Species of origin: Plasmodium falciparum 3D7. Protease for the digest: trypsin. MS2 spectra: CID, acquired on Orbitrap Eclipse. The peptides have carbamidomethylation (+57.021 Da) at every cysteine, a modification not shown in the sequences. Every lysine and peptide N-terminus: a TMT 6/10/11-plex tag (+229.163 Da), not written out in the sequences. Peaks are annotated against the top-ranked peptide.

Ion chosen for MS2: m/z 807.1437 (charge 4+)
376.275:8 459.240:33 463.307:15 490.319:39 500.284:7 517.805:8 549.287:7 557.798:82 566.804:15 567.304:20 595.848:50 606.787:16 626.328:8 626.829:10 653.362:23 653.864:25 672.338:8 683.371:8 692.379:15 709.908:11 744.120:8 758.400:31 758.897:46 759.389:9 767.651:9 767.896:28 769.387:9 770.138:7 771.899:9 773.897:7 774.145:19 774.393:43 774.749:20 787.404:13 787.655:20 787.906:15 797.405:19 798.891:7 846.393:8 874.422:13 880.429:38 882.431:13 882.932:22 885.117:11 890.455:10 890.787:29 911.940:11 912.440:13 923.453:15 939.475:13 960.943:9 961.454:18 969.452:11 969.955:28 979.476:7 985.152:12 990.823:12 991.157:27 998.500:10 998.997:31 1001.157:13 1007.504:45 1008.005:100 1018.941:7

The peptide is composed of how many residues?
It contains 19 residues.

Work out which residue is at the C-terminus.
K (lysine).

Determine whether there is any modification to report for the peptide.
Reportable modification: yes; phosphorylation on S5.

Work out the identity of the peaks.
376.275 → y1
490.319 → y2
595.848 → y6++
653.362 → y7++
767.896 → y9++
882.431 → y11++
1007.504 → y13++
961.454 → y18+++
459.240 → b2
606.787 → b6++
846.393 → b10++
758.897 → y9-H2O++
759.389 → y9-NH3++
998.500 → y13-H2O++
998.997 → y13-NH3++
500.284 → b5-H3PO4++
557.798 → b6-H3PO4++
797.405 → b10-H3PO4++
911.940 → b12-H3PO4++
969.452 → b13-H3PO4++
653.864 → y7++ iso1
882.932 → y11++ iso1
912.440 → b12-H3PO4++ iso1
1008.005 → y13++ iso1

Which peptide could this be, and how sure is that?
NDNKS[+79.9663]DHINDNDDNKNDNK (99%)

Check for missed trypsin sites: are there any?
2 altogether: after K4 and K15.

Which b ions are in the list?
b2, b6 and b10.

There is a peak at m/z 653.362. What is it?
At m/z 653.362: y7++, corresponding to the last 7 residues (DNKNDNK), charge 2+.